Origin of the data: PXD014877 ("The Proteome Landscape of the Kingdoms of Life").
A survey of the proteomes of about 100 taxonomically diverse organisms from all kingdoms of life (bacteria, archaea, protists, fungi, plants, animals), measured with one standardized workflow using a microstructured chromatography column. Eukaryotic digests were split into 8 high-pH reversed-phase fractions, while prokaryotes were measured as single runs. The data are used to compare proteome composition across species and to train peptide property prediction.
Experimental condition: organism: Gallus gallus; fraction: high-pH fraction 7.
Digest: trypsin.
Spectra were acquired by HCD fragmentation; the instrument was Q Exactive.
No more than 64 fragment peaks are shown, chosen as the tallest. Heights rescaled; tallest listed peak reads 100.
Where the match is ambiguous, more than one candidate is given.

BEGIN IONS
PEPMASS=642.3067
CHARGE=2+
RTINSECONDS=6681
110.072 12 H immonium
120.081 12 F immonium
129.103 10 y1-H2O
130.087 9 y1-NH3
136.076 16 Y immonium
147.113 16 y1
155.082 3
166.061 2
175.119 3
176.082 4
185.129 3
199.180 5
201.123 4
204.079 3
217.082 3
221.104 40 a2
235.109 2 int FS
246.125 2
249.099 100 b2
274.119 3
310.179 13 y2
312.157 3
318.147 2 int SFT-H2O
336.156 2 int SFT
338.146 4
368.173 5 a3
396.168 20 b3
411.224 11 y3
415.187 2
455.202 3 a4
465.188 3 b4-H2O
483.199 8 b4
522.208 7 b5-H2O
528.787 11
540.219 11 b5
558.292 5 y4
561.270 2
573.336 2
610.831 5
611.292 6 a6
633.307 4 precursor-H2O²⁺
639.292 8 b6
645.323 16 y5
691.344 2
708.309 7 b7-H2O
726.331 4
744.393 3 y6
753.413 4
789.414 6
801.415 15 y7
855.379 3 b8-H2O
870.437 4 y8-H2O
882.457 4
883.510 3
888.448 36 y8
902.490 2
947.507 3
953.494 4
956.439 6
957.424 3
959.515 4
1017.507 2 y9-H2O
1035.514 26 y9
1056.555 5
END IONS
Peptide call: (pyro)-QHFSGVSFTYK (firm, 99%)
Modifications: cyclisation to pyroglutamate on the N-terminus; Mass error: +0.5 ppm; Explained intensity: 80%; Cleavages seen: 9 of 10
Likely also present: DIPGLTDTTVPR/2 at m/z 642.84, with y1 175.119, y5 573.336, y7 789.414, y8 902.490, y9 959.515